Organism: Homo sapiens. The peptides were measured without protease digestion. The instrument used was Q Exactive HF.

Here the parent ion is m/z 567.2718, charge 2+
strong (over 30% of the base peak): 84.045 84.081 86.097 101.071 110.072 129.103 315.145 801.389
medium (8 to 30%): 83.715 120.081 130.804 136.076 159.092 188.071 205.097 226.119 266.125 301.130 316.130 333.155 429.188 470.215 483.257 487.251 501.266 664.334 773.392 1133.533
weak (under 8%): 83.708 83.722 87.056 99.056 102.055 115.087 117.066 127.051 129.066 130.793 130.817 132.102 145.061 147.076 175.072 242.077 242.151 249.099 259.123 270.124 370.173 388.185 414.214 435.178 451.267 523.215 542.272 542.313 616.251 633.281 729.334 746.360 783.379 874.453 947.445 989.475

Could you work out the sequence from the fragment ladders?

Given a precursor m/z of 567.2718 and a charge of 2+, the neutral mass equals 1132.529 Da.

Starting from water plus a proton (19.018), the y series reads from the C-terminus:
y1 205.097: +186.079 = W
y2 333.155: +128.058 = Q
y3 470.215: +137.060 = H
y4 633.281: +163.066 = Y
y5 746.360: +113.079 = L/I
y6 874.453: +128.093 = K
y7 989.475: +115.022 = D
Mass difference, last y ion to MH+: 144.06 = a gap that could be G + S

Reading from the N-terminal end, the b series starts at a proton (1.007):
b2 145.061: +144.054 = a gap that could be G + S
b4 388.185: +243.124 = a gap that could be D + K, or R + S
b5 501.266: +113.081 = L/I
b6 664.334: +163.068 = Y
b7 801.389: +137.055 = H
Spacing between the final b ion and MH+ minus water: 314.14 = a gap that could be Q + W

Sequence with mass gaps: [144.054 Da]DKLYHQW. L = Leu or Ile.

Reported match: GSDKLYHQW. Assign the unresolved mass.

GS weighs 144.053, for the gap of 144.054.
Peptide mass: 1132.530 Da (calculated).

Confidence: very high
Ions assigned: immonium Q-NH3 at 84.045, immonium K-NH3 at 84.081, immonium L/I at 86.097, immonium Q at 101.071, immonium H at 110.072, a2 at 117.066, b2-H2O at 127.051, immonium Y at 136.076, b2 at 145.061, immonium W at 159.092, y1 at 205.097, b3-H2O at 242.077, y2-H2O at 315.145, y2-NH3 at 316.130, y2 at 333.155, b4-H2O at 370.173, b4 at 388.185, internal LYH at 414.214, internal YHQ at 429.188, y3 at 470.215, b5-H2O at 483.257, b5 at 501.266, internal LYHQ at 542.272, y4-NH3 at 616.251, y4 at 633.281, b6 at 664.334, y5-NH3 at 729.334, y5 at 746.360, a7 at 773.392, b7-H2O at 783.379, b7 at 801.389, y6 at 874.453, y7 at 989.475, precursor at 1133.533